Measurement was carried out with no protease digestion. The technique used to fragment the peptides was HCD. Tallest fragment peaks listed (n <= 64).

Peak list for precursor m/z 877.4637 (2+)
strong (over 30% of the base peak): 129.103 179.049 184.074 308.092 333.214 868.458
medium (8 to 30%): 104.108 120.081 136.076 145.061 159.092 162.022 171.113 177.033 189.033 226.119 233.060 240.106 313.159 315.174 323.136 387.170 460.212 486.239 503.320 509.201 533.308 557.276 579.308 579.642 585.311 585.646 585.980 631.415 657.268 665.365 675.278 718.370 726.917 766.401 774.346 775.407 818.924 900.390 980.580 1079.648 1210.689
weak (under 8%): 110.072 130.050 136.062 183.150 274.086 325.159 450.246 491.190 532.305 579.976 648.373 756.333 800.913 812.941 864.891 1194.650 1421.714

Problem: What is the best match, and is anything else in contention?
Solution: EGDNKMVTTFKGIKSV (99%)

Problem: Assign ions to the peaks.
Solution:
- 120.081: immonium F
- 333.214: y3
- 503.320: y5
- 631.415: y6
- 657.268: b6-H2O
- 675.278: b6
- 726.917: y13++
- 756.333: b7-H2O
- 766.401: b14-H2O++
- 774.346: b7
- 775.407: b14++
- 812.941: y15++
- 818.924: b15++
- 868.458: prec-H2O++
- 980.580: y9
- 1079.648: y10
- 1210.689: y11
- 1421.714: b13

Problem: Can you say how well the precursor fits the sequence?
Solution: Error in ppm: +2.8 (calculated m/z 877.4613).

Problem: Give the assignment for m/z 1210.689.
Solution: The ion at m/z 1210.689 is y11, corresponding to the last 11 residues (MVTTFKGIKSV), charge 1+.